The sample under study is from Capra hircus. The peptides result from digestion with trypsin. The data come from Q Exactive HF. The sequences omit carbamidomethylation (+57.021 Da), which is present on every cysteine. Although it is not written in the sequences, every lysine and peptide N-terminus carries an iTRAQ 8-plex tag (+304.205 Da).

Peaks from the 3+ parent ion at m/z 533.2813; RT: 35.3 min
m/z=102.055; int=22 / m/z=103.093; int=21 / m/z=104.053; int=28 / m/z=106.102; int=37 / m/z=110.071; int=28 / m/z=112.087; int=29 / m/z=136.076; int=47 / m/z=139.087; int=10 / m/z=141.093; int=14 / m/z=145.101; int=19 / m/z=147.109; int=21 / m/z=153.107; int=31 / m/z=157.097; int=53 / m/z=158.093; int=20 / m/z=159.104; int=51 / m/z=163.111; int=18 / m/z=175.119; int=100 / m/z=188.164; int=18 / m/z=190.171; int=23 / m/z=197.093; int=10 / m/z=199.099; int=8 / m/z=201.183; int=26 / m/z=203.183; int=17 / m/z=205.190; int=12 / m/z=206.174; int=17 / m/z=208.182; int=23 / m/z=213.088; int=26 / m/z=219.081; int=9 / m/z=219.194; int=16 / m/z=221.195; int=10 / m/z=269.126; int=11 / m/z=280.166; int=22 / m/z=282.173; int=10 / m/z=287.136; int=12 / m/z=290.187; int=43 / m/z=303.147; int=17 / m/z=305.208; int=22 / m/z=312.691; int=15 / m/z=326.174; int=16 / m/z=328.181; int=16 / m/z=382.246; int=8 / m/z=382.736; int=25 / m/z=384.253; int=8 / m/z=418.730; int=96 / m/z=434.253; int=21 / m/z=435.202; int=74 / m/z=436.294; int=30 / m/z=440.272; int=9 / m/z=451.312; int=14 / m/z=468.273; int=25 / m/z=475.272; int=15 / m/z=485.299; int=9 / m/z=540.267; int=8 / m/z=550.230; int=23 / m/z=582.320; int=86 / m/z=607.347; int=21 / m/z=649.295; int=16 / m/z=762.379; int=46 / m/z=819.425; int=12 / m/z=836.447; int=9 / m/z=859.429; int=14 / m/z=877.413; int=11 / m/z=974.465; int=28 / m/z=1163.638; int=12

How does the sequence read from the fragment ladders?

In neutral form, the 3+ precursor at m/z 533.2813 has a mass of 1596.822 Da.

y ladder, starting at 19.018 for water plus a proton, read from the C-terminus:
y1 175.119: +156.101 = R
y3 435.202: +260.083 = perhaps E + M (order unknown)
y4 550.230: +115.028 = D
y5 649.295: +99.065 = V
y6 762.379: +113.084 = L/I
y7 877.413: +115.034 = D
y8 974.465: +97.052 = P
Remainder from the last y ion to MH+: 623.36 = perhaps R + Y, after taking off the terminal +304.21 (order unknown)

For the b series, read from the N-terminus and start from a proton (1.007):
b1 468.273: +467.266 = Y with the terminal +304.21
b ion 836.447: +368.174 = an unresolved gap
b ion 1163.638: +327.191 = an unresolved gap
Interval from the last b ion to the full peptide (MH+ less H2O): 416.18 = an unresolved gap

From b 468.273, y 974.465 and the neutral mass: 156.10 = R

That gives YRPDLVD{260.083}R; these steps do not settle the rest. Any L could be I.

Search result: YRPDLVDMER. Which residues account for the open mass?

260.083 = ME (calculated 260.083)
Calculated mass 1596.824 Da; observed 1596.822 Da.

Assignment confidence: 99%
Identified fragments: 175.119 (y1) | 418.730 (b4^2) | 582.320 (b7^2) | 435.202 (y3) | 136.076 (imm. Y) | 762.379 (y6) | 112.087 (imm. R-NH3) | 974.465 (y8) | 104.053 (imm. M) | 213.088 (internal-PD) | 468.273 (b1) | 550.230 (y4) | 102.055 (imm. E) | 607.347 (b2-NH3) | 158.093 (y1-NH3) | 649.295 (y5) | 475.272 (b5^2) | 312.691 (b2^2) | 819.425 (b4-NH3) | 1163.638 (b7) | 287.136 (y2-NH3) | 877.413 (y7) | 836.447 (b4) | 540.267 (internal-PDLVD)